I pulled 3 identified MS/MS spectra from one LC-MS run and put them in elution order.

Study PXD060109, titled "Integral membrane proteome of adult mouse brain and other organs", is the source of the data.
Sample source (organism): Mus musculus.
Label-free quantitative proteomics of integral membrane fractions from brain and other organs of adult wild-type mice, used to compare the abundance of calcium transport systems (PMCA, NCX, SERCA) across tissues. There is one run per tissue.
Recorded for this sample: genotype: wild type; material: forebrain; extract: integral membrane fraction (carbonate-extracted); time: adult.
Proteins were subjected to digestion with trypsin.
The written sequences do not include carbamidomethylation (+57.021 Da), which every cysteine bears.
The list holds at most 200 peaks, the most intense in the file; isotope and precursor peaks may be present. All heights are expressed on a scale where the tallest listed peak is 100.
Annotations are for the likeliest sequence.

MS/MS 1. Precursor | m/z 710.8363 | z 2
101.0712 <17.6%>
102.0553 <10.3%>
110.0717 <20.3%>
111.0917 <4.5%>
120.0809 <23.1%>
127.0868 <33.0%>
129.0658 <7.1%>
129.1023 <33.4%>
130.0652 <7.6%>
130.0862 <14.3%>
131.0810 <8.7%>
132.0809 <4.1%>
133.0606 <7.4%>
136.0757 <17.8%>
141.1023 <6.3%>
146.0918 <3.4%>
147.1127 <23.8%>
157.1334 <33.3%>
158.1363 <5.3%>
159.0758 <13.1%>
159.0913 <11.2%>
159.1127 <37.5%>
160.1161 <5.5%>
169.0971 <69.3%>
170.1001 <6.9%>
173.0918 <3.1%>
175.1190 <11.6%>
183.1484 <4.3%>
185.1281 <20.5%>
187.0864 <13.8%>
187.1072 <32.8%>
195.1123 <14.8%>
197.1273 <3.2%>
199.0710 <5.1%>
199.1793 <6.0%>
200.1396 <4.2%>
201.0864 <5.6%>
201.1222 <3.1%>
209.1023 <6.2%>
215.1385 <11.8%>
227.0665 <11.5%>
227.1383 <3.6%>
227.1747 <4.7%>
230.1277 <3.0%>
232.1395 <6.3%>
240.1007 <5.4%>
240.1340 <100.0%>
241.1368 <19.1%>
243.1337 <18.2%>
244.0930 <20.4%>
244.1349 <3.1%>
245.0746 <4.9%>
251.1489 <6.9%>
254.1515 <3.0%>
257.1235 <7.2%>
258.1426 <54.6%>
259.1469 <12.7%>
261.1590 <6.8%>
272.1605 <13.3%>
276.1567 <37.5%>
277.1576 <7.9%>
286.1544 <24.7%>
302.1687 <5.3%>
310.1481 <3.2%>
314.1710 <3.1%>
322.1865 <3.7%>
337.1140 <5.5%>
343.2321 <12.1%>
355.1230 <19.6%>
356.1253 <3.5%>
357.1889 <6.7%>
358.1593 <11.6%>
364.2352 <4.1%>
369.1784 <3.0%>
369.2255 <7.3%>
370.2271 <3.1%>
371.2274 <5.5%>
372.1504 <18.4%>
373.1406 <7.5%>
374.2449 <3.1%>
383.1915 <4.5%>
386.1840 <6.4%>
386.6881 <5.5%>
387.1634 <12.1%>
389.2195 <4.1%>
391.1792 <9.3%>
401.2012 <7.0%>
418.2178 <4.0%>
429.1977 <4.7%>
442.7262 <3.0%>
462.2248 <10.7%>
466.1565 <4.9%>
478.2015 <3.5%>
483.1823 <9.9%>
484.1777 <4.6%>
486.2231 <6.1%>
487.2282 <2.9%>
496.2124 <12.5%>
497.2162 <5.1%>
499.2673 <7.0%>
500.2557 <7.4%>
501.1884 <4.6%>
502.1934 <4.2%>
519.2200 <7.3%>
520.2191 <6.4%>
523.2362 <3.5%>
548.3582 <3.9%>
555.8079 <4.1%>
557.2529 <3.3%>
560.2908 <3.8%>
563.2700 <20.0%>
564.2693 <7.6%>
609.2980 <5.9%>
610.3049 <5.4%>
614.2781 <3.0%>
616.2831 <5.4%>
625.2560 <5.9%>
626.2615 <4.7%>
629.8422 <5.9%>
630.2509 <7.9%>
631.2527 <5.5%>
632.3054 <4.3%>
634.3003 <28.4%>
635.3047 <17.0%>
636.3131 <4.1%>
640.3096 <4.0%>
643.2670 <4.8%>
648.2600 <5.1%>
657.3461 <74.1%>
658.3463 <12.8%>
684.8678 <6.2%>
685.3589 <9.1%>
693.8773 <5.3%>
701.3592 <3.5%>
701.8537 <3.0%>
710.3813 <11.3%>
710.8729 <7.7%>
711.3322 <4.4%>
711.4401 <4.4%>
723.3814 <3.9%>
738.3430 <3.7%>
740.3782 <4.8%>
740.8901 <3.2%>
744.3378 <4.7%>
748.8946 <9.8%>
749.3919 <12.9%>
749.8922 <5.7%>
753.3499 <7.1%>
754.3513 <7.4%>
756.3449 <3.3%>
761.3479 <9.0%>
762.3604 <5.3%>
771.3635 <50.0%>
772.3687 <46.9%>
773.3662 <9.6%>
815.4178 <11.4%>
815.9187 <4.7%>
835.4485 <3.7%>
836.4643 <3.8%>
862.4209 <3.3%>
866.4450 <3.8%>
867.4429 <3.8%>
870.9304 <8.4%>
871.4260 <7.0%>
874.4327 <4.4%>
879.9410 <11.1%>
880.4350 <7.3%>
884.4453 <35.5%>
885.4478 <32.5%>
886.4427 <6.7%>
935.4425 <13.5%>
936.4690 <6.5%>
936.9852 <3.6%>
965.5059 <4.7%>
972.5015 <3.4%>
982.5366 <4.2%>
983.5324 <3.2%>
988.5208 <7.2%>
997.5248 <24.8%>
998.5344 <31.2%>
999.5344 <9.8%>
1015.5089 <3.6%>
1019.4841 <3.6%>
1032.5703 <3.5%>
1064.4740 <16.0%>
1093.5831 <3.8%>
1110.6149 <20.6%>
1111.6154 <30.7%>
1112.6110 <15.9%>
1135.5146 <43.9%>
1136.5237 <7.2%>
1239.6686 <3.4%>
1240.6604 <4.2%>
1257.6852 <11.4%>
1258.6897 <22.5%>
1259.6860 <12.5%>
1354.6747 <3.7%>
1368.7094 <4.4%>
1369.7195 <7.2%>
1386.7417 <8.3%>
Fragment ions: 102.0553 immonium E, 136.0757 immonium Y, 159.0913 immonium W, 175.1190 y1, 232.1395 y2, 286.1544 b2, 357.1889 b3, 418.2178 y3, 560.2908 y5, 640.3096 y6-NH3, 657.3461 y6, 658.3463 y6 13C, 754.3513 y7-H2O, 935.4425 y8, 1064.4740 y9, 1135.5146 y10, 1136.5237 y10 13C
Matches:
1. VWAEYDPAAWGR, probability 0.90
Calculated mass: 1419.6571 Da
Bond coverage: 8 of 11
Neutral mass: 1419.658 Da
Order taken from the database: V1-W2, Y5-D6
Further peaks fit a co-eluting peptide: VSALEDQQFLIIHATADEK (3+), giving 147.1127 y1, 187.1072 b2, 258.1426 b3, 276.1567 y2, 371.2274 b4, 391.1792 y3, 563.2700 y5, 634.3003 y6, 771.3635 y7, 884.4453 y8, 997.5248 y9, 1110.6149 y10, 1257.6852 y11

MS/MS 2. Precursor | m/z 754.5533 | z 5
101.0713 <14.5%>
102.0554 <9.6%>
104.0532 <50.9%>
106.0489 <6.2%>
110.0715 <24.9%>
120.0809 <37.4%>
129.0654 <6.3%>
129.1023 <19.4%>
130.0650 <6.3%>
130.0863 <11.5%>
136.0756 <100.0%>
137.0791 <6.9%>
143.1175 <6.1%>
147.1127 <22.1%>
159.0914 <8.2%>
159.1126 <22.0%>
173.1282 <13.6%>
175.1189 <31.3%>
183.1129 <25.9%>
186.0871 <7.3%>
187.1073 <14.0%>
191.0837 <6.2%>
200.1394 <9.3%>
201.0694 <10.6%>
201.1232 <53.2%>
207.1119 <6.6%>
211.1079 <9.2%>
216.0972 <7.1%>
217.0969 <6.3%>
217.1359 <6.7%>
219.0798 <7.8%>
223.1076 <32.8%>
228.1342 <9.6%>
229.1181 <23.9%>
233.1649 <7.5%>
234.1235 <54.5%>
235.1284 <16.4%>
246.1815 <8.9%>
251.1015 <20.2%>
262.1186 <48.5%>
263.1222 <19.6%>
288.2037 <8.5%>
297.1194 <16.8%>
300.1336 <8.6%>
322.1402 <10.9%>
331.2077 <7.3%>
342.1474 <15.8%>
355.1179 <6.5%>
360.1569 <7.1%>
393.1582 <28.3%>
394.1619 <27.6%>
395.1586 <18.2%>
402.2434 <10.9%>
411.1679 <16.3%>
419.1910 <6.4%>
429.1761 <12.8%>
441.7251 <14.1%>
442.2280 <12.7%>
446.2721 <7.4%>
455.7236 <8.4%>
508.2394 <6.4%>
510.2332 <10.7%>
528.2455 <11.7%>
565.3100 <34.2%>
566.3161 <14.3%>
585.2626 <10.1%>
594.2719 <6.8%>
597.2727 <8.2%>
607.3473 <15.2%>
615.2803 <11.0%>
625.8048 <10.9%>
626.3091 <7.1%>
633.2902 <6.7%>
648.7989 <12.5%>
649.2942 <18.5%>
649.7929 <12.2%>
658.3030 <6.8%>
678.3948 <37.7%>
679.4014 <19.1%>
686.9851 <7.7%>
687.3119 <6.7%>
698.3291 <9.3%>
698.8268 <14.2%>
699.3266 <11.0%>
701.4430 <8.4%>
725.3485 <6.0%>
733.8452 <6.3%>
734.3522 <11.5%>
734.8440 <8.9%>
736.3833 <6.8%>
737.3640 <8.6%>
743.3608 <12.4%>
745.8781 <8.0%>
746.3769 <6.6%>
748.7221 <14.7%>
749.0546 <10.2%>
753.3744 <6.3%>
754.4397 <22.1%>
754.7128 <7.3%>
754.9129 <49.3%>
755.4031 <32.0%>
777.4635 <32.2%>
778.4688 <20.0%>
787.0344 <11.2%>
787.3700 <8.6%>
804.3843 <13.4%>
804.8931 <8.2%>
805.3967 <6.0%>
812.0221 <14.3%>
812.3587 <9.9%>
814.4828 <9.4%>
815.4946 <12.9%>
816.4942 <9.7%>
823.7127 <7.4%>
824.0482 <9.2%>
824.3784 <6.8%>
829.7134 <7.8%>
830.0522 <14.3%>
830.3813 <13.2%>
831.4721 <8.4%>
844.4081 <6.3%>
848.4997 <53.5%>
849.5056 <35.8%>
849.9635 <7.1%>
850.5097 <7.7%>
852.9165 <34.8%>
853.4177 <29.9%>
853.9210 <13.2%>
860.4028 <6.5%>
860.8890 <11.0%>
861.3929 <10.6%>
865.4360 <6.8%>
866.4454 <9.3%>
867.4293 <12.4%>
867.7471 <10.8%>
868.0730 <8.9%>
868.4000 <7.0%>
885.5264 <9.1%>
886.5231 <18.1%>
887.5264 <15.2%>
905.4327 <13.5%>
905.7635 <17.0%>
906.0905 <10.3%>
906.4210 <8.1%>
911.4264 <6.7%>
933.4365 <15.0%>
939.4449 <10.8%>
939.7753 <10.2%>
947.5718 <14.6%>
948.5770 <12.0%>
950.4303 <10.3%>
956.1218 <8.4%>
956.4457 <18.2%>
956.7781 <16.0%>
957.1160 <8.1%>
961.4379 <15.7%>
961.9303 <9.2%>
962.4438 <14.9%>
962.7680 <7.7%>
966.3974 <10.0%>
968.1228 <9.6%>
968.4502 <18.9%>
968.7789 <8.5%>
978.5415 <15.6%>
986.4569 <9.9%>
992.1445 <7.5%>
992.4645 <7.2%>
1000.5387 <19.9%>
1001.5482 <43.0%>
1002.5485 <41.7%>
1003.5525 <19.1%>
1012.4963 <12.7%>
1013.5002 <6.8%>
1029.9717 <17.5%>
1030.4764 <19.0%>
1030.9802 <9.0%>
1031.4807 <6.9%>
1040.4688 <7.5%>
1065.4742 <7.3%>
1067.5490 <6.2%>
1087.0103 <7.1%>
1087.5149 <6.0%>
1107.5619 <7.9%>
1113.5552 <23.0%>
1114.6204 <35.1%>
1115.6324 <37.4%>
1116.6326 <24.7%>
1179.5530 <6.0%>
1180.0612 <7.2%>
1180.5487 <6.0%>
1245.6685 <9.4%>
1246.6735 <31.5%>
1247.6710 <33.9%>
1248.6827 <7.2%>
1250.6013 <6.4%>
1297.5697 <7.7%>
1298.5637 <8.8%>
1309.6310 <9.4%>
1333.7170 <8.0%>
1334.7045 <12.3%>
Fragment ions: 102.0554 a1, 104.0532 immonium M, 110.0715 immonium H, 120.0809 immonium F, 129.1023 y1-H2O, 130.0863 y1-NH3, 136.0756 immonium Y, 137.0791 immonium Y 13C, 147.1127 y1, 159.0914 immonium W, 201.1232 a2, 211.1079 b2-H2O, 229.1181 b2, 246.1815 y2, 322.1402 internal SYA, 342.1474 b3-H2O, 355.1179 internal HGC, 360.1569 b3, 429.1761 b4-H2O, 528.2455 b5-H2O, 607.3473 y5, 615.2803 b6-H2O, 625.8048 y10^2, 626.3091 y10^2 13C, 633.2902 b6, 686.9851 y17^3, 698.3291 y11-H2O^2, 698.8268 y11-NH3^2, 699.3266 y11-NH3^2 13C, 736.3833 y6, 804.3843 y13^2, 804.8931 y13^2 13C, 805.3967 y13^2 13C2, 829.7134 y20^3, 830.0522 y20^3 13C, 830.3813 y20^3 13C2, 844.4081 y14-NH3^2, 852.9165 y14^2, 853.4177 y14^2 13C, 853.9210 y14^2 13C2, 865.4360 y7, 905.4327 y22^3, 905.7635 y22^3 13C, 906.0905 y22^3 13C2, 906.4210 y22^3 13C3, 961.4379 y16^2, 968.1228 y24^3, 968.4502 y24^3 13C, 968.7789 y24^3 13C2, 1012.4963 y8, 1013.5002 y8 13C, 1029.9717 y17^2, 1030.4764 y17^2 13C, 1030.9802 y17^2 13C2, 1031.4807 y17^2 13C3, 1113.5552 y9, 1179.5530 y19^2, 1180.0612 y19^2 13C, 1250.6013 y10
Matches:
1. EVMSVSYASTNLEWLHGCPPPYHTFEEPTYVK, probability 0.90
Calculated mass: 3767.7276 Da
Bond coverage: 19 of 31
Neutral mass: 3767.730 Da
Order taken from the database: E1-V2, S4-S6, Y7-A8, S9-T10, N11-L12, W14-L15, G17-C18, P20-Y22, P28-Y30

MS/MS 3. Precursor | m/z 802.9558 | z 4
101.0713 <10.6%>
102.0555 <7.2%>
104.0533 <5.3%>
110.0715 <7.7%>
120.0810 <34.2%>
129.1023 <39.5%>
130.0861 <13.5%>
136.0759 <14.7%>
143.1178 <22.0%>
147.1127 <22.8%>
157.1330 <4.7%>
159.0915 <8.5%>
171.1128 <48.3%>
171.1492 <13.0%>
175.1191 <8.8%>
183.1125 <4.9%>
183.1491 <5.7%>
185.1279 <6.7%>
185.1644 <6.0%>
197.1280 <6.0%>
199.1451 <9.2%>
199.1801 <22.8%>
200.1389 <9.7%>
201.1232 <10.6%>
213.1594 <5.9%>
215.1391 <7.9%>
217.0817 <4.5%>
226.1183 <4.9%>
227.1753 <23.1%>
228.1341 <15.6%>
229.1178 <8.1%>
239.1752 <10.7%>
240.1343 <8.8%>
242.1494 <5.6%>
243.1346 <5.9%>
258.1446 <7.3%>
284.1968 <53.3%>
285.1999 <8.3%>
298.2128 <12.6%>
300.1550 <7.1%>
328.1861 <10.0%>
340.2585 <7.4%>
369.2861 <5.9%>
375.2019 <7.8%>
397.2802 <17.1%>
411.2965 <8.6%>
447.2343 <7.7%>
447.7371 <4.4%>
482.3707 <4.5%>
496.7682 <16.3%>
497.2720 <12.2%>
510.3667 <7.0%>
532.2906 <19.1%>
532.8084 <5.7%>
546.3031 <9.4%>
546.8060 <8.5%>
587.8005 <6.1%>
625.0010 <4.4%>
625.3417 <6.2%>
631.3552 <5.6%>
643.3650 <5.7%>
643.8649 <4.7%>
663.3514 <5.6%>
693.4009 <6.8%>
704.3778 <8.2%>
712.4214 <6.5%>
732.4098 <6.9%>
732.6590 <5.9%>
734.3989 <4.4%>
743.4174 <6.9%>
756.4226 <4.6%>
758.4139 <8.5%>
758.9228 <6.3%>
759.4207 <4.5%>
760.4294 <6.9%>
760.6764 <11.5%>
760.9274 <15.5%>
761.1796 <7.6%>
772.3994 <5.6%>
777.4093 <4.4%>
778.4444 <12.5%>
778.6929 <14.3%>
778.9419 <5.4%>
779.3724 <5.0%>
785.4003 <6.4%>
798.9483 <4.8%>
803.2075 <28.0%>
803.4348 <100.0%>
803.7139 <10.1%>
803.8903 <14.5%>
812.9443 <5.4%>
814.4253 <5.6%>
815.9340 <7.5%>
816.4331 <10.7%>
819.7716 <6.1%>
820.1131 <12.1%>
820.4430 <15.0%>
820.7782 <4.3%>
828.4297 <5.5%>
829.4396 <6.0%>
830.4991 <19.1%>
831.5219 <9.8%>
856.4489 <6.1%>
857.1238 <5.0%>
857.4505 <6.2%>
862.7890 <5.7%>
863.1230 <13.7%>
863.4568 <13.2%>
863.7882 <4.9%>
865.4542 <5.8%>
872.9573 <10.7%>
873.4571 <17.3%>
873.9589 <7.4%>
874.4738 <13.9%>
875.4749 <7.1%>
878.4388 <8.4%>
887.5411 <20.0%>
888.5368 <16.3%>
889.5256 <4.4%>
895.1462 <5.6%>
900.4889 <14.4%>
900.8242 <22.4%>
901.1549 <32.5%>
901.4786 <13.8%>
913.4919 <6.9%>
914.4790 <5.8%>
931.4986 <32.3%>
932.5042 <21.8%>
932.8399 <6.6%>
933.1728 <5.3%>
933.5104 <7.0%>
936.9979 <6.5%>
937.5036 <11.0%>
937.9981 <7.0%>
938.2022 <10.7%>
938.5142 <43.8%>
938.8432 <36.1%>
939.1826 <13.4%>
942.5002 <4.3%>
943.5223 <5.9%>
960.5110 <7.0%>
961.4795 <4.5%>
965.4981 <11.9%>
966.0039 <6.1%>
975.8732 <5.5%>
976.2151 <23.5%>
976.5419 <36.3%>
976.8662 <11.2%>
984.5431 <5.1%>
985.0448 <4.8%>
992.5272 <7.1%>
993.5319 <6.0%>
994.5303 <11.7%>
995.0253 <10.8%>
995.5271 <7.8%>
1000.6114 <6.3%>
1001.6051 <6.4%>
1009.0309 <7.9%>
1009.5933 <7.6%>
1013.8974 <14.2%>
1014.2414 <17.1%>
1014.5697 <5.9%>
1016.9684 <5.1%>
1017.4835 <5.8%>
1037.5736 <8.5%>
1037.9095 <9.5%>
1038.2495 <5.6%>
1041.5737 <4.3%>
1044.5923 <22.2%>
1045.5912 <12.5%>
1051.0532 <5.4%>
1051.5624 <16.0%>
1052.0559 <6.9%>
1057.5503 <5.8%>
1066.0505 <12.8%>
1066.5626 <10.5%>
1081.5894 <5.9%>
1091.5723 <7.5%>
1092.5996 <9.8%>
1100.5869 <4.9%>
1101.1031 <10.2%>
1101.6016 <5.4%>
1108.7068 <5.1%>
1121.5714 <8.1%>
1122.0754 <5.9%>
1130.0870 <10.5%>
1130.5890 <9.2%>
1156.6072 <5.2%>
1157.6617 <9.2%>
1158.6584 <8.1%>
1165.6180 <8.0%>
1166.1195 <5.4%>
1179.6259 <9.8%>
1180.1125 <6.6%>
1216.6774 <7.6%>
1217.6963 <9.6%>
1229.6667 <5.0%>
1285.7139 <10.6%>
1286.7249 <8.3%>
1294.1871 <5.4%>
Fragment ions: 101.0713 immonium Q, 102.0555 immonium E, 104.0533 immonium M, 120.0810 immonium F, 129.1023 y1-H2O, 130.0861 y1-NH3, 143.1178 a2, 147.1127 y1, 171.1128 b2, 258.1446 y2-H2O, 284.1968 b3, 285.1999 b3 13C, 298.2128 internal ALL, 328.1861 internal VLD, 340.2585 internal LLL, 369.2861 a4, 397.2802 b4, 411.2965 internal ALLL, 482.3707 a5, 510.3667 b5, 625.0010 y16^3, 643.3650 y11^2, 643.8649 y11^2 13C, 663.3514 y17^3, 758.4139 y13^2, 760.4294 y26^4, 760.6764 y26^4 13C, 760.9274 y26^4 13C2, 761.1796 y26^4 13C3, 777.4093 y6, 815.9340 y14^2, 816.4331 y14^2 13C, 819.7716 y21^3, 820.1131 y21^3 13C, 820.4430 y21^3 13C2, 820.7782 y21^3 13C3, 862.7890 y22^3, 863.1230 y22^3 13C, 863.4568 y22^3 13C2, 863.7882 y22^3 13C3, 872.9573 y15^2, 873.4571 y15^2 13C, 873.9589 y15^2 13C2, 874.4738 y7, 875.4749 y7 13C, 900.4889 y23^3, 900.8242 y23^3 13C, 901.1549 y23^3 13C2, 913.4919 y8-H2O, 914.4790 y8-NH3, 931.4986 y8, 932.5042 y8 13C, 933.5104 y8 13C2, 936.9979 y16^2, 937.5036 y16^2 13C, 937.9981 y16^2 13C2, 975.8732 y25^3, 994.5303 y17^2, 995.0253 y17^2 13C, 995.5271 y17^2 13C2, 1044.5923 y9, 1045.5912 y9 13C, 1051.0532 y18^2, 1091.5723 y19-H2O^2, 1100.5869 y19^2, 1108.7068 b10, 1156.6072 y20-NH3^2, 1157.6617 y10, 1158.6584 y10 13C, 1216.6774 b22^2, 1285.7139 y11, 1286.7249 y11 13C
Matches:
1. VALLLLEKEVLDKNDMVQLLGPRPFTEK, probability 0.99
Calculated mass: 3207.7941 Da
Bond coverage: 20 of 27
Neutral mass: 3207.794 Da
Order taken from the database: V1-A2, K8-E9, M16-V17, R23-E27